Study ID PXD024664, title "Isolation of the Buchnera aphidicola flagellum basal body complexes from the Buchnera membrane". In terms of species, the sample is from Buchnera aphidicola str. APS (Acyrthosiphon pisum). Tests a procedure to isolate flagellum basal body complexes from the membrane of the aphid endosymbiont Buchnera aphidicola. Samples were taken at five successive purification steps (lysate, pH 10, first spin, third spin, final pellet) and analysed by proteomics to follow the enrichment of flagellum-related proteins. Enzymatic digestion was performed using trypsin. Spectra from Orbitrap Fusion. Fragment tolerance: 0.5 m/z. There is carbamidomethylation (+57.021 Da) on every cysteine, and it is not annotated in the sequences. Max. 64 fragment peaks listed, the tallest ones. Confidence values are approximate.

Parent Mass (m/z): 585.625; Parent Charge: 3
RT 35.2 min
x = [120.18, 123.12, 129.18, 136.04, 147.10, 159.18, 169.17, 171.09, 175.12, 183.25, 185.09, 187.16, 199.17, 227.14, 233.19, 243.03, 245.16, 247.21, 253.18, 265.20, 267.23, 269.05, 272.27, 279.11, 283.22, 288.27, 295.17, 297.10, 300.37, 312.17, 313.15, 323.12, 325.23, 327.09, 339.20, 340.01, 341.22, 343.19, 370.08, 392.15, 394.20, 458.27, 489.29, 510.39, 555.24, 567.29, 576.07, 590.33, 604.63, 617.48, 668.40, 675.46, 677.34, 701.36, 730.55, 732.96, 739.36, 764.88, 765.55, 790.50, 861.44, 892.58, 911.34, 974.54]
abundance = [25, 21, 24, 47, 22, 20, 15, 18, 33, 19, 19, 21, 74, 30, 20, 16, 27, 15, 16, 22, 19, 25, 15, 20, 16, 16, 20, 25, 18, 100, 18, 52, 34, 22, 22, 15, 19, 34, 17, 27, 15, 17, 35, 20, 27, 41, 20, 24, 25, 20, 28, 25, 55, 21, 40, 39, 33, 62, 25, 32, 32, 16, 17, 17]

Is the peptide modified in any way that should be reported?
Yes, the peptide bears oxidation on M4 and oxidation on M5.

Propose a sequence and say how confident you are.
ILPM(ox)M(ox)YLALSYDHR
How sure: near certain, 99%

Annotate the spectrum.
imm(Y) 136.04
y1+ 175.12
a2+ 199.17
b2+ 227.14
y2-NH3+ 295.17
y2+ 312.17
y5++ 339.20
y4+ or a5+ 590.33
y5+ 677.34
y12++ 764.88
y6+ 790.50
y7+ 861.44
y8+ 974.54